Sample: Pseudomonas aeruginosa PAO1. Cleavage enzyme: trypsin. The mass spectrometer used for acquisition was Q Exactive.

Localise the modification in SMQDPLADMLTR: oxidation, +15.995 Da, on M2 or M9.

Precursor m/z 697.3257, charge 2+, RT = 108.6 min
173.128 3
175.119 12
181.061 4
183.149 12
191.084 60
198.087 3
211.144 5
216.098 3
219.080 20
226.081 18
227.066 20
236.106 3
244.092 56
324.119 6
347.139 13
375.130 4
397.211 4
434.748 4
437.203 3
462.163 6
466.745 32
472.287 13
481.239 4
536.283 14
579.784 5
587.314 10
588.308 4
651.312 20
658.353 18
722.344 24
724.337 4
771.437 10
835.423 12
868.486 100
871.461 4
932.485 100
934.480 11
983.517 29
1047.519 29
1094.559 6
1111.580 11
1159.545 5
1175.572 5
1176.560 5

Putting the modification on M9 matches y8++ at 466.745, y8 at 932.485 and y9 at 1047.519; putting it on M2 does not. The modified site is M9, giving SMQDPLADM(+15.99)LTR.

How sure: near certain
Marked peaks: y1 175.119; int PL-CO 183.149; a2 191.084; int PL 211.144; int QD-CO 216.098; b2 219.080; int QD 244.092; b3 347.139; int MQD 375.130; int DPLA 397.211; y8-CH4SO++ 434.748; b4 462.163; y8++ 466.745; y4-CH4SO 472.287; y4 536.283; y10-NH3++ 579.784; y5-CH4SO 587.314; y5 651.312; y6-CH4SO 658.353; y6 722.344; y7-CH4SO 771.437; y7 835.423; y8-CH4SO 868.486; y8 932.485; y9-CH4SO 983.517; y9 1047.519; y10-CH4SO 1111.580; y10 1175.572